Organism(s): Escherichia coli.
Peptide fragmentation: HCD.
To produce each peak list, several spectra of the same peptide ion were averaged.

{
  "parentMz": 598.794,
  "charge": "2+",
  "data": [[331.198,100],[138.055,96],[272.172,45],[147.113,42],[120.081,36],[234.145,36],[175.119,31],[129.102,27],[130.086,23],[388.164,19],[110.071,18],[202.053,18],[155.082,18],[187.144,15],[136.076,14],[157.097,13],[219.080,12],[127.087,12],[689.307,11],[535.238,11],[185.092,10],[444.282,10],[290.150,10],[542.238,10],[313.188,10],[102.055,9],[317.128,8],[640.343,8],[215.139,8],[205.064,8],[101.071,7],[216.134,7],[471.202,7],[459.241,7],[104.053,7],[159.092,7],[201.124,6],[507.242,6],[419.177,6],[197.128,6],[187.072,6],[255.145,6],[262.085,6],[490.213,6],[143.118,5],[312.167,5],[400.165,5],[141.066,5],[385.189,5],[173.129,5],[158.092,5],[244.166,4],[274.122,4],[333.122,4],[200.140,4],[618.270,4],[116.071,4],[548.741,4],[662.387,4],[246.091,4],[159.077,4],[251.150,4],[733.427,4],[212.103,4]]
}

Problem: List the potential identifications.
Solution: AM(ox)GGMAAFIPSK
Chance of being right: 95%
Alternatives: none close

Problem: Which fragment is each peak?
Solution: 147.113 -> y1; 234.145 -> y2; 331.198 -> y3; 444.282 -> y4; 662.387 -> y6; 733.427 -> y7; 219.080 -> b2; 333.122 -> b4; 129.102 -> y1-H2O; 130.086 -> y1-NH3; 216.134 -> y2-H2O; 313.188 -> y3-H2O; 155.082 -> b2-CH4SO; 212.103 -> b3-CH4SO; 400.165 -> b5-CH4SO; 471.202 -> b6-CH4SO; 542.238 -> b7-CH4SO; 689.307 -> b8-CH4SO; 246.091 -> internal GGM; 262.085 -> internal M(ox)GG; 274.122 -> internal MAA; 290.150 -> internal AAF; 317.128 -> internal GGMA; 104.053 -> imm M; 120.081 -> imm F

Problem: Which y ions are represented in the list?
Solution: y1, y2, y3, y4, y6 and y7.

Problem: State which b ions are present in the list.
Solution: b2 and b4.